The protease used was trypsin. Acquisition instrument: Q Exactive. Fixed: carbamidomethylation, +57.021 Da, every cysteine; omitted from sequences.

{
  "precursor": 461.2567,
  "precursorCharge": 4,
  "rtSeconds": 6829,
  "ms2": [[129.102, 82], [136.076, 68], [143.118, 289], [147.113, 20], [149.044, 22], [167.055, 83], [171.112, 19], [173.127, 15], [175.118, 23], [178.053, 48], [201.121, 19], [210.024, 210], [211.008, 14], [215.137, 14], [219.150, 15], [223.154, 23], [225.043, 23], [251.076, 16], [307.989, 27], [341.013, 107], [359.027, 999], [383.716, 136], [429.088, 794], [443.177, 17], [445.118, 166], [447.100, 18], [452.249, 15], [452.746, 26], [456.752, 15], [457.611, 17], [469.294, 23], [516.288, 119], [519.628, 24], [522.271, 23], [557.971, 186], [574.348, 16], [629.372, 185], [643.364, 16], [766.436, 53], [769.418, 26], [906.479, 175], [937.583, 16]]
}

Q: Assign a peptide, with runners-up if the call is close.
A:
  GLDADRLVVHHIQVNR 99%

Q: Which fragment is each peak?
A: a2 143.118 | b2 171.112 | y1 175.118 | y6++ 383.716 | y7++ 452.249 | precursor-H2O++++ 456.752 | y11+++ 457.611 | y4 516.288 | y13+++ 519.628 | y14+++ 557.971 | y5 629.372 | y6 766.436

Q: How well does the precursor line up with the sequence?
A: Error -2.3 ppm vs. calculated m/z 461.2578.

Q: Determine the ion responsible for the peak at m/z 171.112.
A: Assignment for m/z 171.112: b2, i.e. the first 2 residues (GL), charge 1+.

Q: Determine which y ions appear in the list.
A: y1, y4, y5, y6, y7, y11, y13 and y14.

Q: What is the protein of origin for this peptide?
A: Large ribosomal subunit protein uL22 (RpL17, Q9W3W8), residues 106 to 121.